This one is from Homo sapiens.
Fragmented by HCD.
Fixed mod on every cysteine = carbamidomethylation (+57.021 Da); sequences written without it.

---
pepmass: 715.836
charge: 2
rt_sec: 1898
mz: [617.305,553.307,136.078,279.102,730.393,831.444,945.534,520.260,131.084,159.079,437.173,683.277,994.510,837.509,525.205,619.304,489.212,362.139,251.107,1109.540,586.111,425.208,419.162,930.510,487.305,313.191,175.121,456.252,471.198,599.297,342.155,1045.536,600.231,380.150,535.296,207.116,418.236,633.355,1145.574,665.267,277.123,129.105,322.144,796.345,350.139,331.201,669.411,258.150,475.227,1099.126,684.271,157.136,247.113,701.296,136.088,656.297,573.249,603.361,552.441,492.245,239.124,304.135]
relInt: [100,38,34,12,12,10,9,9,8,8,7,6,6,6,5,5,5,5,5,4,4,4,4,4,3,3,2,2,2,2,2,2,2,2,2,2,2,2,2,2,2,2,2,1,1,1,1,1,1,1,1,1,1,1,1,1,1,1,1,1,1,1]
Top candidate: SAYDYTIPPM(ox)EK (confidence 99%)
Elemental formula: C64H95N13O22S; Calculated monoisotopic mass: 1429.6435 Da; Share of listed intensity explained: 76%; Backbone bonds with an ion: 6 of 11; Protein match: Deoxyuridine 5'-triphosphate nucleotidohydrolase, mitochondrial (DUT, P33316); Residues: 140-151; Species: Homo sapiens; Measured neutral mass: 1429.657 Da; Order not shown by the fragments: S1-A2, P8-K12
Assignments:
129.11  y1-18
131.08  a2
136.08  imm Y
159.08  b2
251.11  int YD-28
258.15  y2-18
279.10  int YD
304.14  b3-18
322.14  b3
342.16  int PPM(ox)
350.14  int AYD
362.14  int DYT-18
380.15  int DYT
419.16  b4-18
437.17  b4
456.25  y4-64
471.20  int PPM(ox)E
553.31  y5-64
599.30  y5-18
617.31  y5
683.28  b6-18
701.30  b6
730.39  y6
831.44  y7
930.51  y8-64
994.51  y8
1045.54  y9-64
1109.54  y9